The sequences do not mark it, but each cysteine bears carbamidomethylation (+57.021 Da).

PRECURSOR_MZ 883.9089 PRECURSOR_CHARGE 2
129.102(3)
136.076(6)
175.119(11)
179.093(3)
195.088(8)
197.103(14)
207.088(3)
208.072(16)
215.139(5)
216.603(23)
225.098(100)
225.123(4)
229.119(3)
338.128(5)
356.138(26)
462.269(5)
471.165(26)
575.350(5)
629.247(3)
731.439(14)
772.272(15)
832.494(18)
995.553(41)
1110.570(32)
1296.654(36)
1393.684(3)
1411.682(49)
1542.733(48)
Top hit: SHMDWDYTGVLTSVR
Probability correct: 99%
Monoisotopic mass: 1765.8094 Da | Explained intensity: 88% | Bond coverage: 10 of 14 | Species: Streptococcus mutans | Order not fixed by the main ion series: S1-H2, G9-V10, T12-V14
Assigned peaks:
  136.076 Y immonium
  175.119 y1
  197.103 a2
  207.088 b2-H2O
  215.139 int(LT)
  225.098 b2
  338.128 b3-H2O
  356.138 b3
  462.269 y4
  471.165 b4
  575.350 y5
  731.439 y7
  772.272 b6
  832.494 y8
  995.553 y9
  1110.570 y10
  1296.654 y11
  1393.684 y12-H2O
  1411.682 y12
  1542.733 y13

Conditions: In terms of species, the sample is from Streptococcus mutans serotype C. The sample: material: cytoplasmic membrane; medium: Terleckyj defined medium; genotype: srtA deletion. The digesting enzyme was trypsin. Instrument of acquisition: Q Exactive HF.